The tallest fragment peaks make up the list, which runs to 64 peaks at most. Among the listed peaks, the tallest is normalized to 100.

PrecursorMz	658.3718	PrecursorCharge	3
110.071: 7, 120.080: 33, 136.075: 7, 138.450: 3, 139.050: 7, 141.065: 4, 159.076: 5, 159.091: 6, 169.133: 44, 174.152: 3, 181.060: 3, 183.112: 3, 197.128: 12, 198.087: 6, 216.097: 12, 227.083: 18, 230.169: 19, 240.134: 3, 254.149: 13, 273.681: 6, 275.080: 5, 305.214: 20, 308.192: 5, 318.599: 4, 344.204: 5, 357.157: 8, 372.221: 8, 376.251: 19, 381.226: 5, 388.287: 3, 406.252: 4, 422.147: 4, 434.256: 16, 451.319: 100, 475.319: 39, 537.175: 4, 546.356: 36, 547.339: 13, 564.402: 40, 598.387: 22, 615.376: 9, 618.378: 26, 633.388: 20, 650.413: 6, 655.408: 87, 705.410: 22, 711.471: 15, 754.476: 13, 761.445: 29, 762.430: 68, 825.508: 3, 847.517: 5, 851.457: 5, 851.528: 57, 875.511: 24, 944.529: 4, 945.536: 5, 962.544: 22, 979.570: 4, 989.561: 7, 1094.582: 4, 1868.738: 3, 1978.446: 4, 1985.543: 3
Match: (tmtpro)-ELASGLSC(cam)PVGFK(tmtpro), probability 0.99
Calculated mass: 1972.0949 Da; Bond coverage: 12 of 12; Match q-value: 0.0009; Order not shown by the fragments: none
Explained peaks: 120.080 = immonium F | 141.065 = internal AS-18 | 159.076 = internal AS | 169.133 = internal PV-28 | 197.128 = internal PV | 198.087 = internal ASG-18 | 216.097 = internal ASG | 254.149 = internal PVG | 305.214 = cleaved tag | 357.157 = internal C(cam)PV | 434.256 = b1 | 451.319 = y1 | 547.339 = b2 | 598.387 = y2 | 618.378 = b3 | 655.408 = y3 | 705.410 = b4 | 754.476 = y4 | 762.430 = b5 | 847.517 = a6 | 851.528 = y5 | 875.511 = b6 | 944.529 = b7-18 | 962.544 = b7

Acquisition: enzyme=trypsin. MS instrument: Orbitrap Exploris 480. These are deconvoluted peaks, so an ion of higher charge, the precursor included, can appear at its 1+ m/z.